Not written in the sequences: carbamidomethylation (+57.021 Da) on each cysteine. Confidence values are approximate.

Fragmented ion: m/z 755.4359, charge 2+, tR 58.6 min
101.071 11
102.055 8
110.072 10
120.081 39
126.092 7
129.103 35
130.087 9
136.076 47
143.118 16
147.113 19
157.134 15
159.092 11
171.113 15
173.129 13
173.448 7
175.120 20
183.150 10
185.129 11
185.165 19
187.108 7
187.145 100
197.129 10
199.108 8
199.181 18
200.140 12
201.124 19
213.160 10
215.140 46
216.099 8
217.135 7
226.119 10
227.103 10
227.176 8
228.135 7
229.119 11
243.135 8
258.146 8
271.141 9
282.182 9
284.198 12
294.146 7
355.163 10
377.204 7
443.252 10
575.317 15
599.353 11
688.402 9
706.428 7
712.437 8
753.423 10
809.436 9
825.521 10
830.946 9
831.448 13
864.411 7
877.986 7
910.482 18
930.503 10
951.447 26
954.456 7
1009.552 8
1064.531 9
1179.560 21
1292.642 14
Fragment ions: 147.113 = y(1) +K, 599.353 = y(7), 712.437 = y(8) +L, 825.521 = y(9) +L, 185.129 = b(2) +AL, 129.103 = y(1)-H2O, 130.087 = y(1)-NH3, 157.134 = a(2), 101.071 = Q immonium
Putative peptide: ALAQDSVLLGAIGGPK
Confidence: high
Other contenders: none
Chemical formula: C67H116N18O21 | Calculated monoisotopic mass: 1508.8562 Da | Error: +0.7 ppm | Matched intensity: 14% | Bonds covered: 5 of 15 | Observed mass: 1508.857 Da | Stretches of unproven order: A1-L2, A3-V7, G10-P15

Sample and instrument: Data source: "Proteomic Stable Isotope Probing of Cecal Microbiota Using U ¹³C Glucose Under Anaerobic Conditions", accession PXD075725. Sample details: organism: mouse cecal microbiota; treatment: 100% U-13C glucose labelling; medium: deoxygenated M9 medium with 0.3 g/L sodium thioglycolate; setting: anaerobic incubation. Protein digestion was performed with trypsin. Instrument = Orbitrap Fusion Lumos; fragmentation = HCD.